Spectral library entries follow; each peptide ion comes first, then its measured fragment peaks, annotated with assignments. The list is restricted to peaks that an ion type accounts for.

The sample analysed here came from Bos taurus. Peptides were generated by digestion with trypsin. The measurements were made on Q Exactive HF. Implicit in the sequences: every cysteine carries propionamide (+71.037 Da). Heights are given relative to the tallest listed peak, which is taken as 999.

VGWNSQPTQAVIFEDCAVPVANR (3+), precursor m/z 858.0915
197.129, 21 (internal VP)
233.165, 27 (internal IF-CO)
246.092, 20 (internal CA)
249.123, 17 (internal FE-CO)
261.160, 30 (internal IF)
268.165, 10 (internal AVP)
272.136, 13 (y2-NH3+)
277.118, 54 (internal FE)
278.663, 59 (y5++)
289.161, 40 (y2+)
309.155, 18 (internal QPT-H2O)
327.166, 30 (internal QPT)
330.142, 12 (internal NSQ)
343.173, 25 (b3+)
345.159, 25 (internal CAV)
360.198, 78 (y3+)
361.118, 19 (internal DCA)
390.202, 19 (internal IFE)
392.145, 70 (internal FED)
398.204, 46 (internal PTQA)
457.218, 39 (b4+)
459.268, 22 (y4+)
497.272, 60 (internal PTQAV)
499.739, 12 (y9-NH3++)
505.231, 26 (internal IFED)
539.295, 44 (y5-NH3+)
544.249, 14 (b5+)
556.319, 999 (y5+)
610.356, 50 (internal PTQAVI)
654.299, 59 (b6-H2O+)
655.282, 50 (b6-NH3+)
655.389, 170 (y6+)
672.309, 91 (b6+)
726.427, 150 (y7+)
852.408, 11 (precursor-NH3+++)
870.409, 14 (b8+)
900.471, 125 (y8+)
980.460, 13 (b9-H2O+)
981.449, 17 (b9-NH3+)
998.470, 36 (b9+)
1015.497, 164 (y9+)
1051.498, 15 (b10-H2O+)
1052.487, 29 (b10-NH3+)
1069.505, 93 (b10+)
1126.534, 14 (y10-H2O+)
1144.542, 93 (y10+)
1150.563, 24 (b11-H2O+)
1151.552, 43 (b11-NH3+)
1168.574, 127 (b11+)
1263.656, 14 (b12-H2O+)
1274.593, 10 (y11-NH3+)
1281.657, 83 (b12+)
1291.608, 130 (y11+)
1404.694, 55 (y12+)
1428.720, 16 (b13+)
Match confidence: 99%